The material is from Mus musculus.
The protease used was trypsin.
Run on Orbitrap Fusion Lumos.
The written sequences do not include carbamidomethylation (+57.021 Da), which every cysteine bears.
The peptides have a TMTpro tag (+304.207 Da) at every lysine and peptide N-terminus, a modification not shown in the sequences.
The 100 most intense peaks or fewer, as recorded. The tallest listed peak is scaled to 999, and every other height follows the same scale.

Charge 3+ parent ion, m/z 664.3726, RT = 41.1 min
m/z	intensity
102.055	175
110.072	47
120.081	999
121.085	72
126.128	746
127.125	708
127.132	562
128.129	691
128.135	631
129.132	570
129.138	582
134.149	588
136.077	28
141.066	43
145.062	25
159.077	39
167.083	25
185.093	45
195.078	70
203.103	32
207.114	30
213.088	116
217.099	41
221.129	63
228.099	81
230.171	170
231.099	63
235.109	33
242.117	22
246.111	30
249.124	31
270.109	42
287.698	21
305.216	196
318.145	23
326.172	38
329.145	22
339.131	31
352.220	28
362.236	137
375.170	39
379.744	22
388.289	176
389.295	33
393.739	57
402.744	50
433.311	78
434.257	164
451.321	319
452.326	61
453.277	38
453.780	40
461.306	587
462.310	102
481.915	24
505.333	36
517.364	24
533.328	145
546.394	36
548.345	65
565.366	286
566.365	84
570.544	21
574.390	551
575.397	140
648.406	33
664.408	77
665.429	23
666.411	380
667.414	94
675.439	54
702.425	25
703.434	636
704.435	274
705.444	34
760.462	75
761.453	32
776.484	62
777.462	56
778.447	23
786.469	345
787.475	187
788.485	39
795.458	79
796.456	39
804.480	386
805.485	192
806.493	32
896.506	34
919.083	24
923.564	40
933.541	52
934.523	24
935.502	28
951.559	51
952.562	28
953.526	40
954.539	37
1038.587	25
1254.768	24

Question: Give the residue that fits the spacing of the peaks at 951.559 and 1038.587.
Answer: They sit 87.028 apart, and that matches serine (S) (residue mass 87.032).

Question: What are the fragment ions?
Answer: 451.321 y_1 +K; 565.366 y_2 +N; 666.411 y_3 +T; 795.458 y_4 +E; 896.506 y_5 +T; 953.526 y_6 +G; 362.236 b_1 +G; 461.306 b_2 +V; 574.390 b_3 +L; 703.434 b_4 +E; 804.480 b_5 +T; 951.559 b_6 +F; 1038.587 b_7 +S; 548.345 y_2-NH3; 648.406 y_3-H2O; 786.469 b_5-H2O; 933.541 b_6-H2O; 433.311 a_2; 546.394 a_3; 675.439 a_4; 776.484 a_5; 141.066 int(GT-H2O); 145.062 int(SG); 159.077 int(GT); 203.103 int(ET-CO); 207.114 int(FS-CO); 213.088 int(ET-H2O); 217.099 int(FS-H2O); 221.129 int(TF-CO); 228.099 int(SGT-H2O); 231.099 int(ET); 235.109 int(FS); 246.111 int(SGT); 249.124 int(TF); 102.055 imm. E; 120.081 imm. F; 305.216 cleaved tag; 126.128 reporter ion; 127.125 reporter ion; 127.132 reporter ion; 128.129 reporter ion; 128.135 reporter ion; 129.132 reporter ion; 129.138 reporter ion; 134.149 reporter ion; 121.085 imm. F 13C; 452.326 y_1 13C; 462.310 b_2 13C; 566.365 y_2 13C; 575.397 b_3 13C; 667.414 y_3 13C; 704.435 b_4 13C; 705.444 b_4 13C2; 787.475 b_5-H2O 13C; 788.485 b_5-H2O 13C2; 796.456 y_4 13C; 805.485 b_5 13C; 806.493 b_5 13C2; 952.562 b_6 13C

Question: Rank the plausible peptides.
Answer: GVLETFSGTETNK, secure

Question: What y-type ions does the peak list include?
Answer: y1, y2, y3, y4, y5 and y6.

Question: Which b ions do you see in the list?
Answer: b1, b2, b3, b4, b5, b6 and b7.

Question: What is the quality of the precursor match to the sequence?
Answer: The expected m/z is 664.3695, making the error +4.6 ppm.

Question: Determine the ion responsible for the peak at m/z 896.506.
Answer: The ion y_5 gives the peak at m/z 896.506; it corresponds to the last 5 residues (TETNK), charge 1+.